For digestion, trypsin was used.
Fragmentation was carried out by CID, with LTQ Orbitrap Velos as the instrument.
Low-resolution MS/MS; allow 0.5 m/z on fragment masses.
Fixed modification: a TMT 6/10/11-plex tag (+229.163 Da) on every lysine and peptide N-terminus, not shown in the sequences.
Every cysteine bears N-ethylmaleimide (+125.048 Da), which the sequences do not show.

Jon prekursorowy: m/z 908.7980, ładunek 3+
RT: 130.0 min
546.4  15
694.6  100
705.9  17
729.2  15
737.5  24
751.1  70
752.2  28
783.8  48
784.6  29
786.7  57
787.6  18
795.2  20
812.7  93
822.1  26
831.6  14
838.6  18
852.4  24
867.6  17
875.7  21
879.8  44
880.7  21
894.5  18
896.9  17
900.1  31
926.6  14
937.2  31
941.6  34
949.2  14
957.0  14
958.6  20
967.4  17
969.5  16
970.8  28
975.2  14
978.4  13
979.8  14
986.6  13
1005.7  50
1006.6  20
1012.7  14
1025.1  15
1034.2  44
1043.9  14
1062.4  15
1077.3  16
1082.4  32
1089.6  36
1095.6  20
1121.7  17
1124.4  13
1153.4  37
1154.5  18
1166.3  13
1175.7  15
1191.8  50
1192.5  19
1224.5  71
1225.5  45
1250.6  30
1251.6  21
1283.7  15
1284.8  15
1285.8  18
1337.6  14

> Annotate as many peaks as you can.
b9++ at 694.6, b10++ at 751.1, b11++ at 786.7, b12++ at 822.1, y4 at 852.4, b13++ at 879.8, b14++ at 937.2, y5 at 967.4, y14++ at 1005.7, y6 at 1082.4, b16++ at 1124.4, y7 at 1153.4, y7 M+1 at 1154.5, y8 at 1224.5, y8 M+1 at 1225.5, b8 at 1250.6, b8 M+1 at 1251.6, y9 at 1337.6

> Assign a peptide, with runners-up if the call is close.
{"WAVQMLYEHIAADDCFTK": "firm"}

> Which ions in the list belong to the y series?
y4, y5, y6, y7, y8, y9 and y14.